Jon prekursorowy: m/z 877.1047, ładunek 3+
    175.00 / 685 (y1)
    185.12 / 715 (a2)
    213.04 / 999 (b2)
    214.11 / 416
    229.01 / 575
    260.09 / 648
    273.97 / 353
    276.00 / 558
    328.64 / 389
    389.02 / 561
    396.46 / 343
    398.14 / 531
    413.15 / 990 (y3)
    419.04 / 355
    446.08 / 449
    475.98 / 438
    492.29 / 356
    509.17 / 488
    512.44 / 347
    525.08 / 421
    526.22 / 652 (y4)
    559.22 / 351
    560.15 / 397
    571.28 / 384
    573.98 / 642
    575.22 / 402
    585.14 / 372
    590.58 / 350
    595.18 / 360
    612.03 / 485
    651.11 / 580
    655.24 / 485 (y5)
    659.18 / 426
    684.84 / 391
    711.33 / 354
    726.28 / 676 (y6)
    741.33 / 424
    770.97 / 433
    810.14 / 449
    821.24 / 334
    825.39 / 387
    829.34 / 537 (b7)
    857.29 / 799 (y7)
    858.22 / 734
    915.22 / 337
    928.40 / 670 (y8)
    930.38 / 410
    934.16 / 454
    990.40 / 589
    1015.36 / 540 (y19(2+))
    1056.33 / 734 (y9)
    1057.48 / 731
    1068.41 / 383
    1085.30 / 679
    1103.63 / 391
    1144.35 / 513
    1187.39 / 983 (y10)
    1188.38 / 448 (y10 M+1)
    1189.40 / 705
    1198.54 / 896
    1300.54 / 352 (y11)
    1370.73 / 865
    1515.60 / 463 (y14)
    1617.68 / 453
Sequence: VLIC[+57.0215]DPMLATGGTIMQAMAELTHR
Estimated confidence: near certain, 99%
Calculated monoisotopic mass: 2628.2896 Da | Mass error: +1.0 ppm | Share of listed intensity explained: 32% | Cleavages seen: 14 of 23 | Protein: Uracil phosphoribosyltransferase (Tery_2191, Q113A3) | Location: 133-156 | Taxon: Trichodesmium erythraeum | Neutral mass: 2628.292 Da

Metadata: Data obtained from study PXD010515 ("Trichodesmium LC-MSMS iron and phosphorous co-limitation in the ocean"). The sample under study is from Trichodesmium erythraeum IMS101. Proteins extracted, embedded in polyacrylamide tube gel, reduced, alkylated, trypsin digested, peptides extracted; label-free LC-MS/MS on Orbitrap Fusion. Recorded for this sample: strain: IMS101. Digestion was done with trypsin. Data acquired on Orbitrap Fusion. MS2 resolution: low (0.5 m/z tolerance).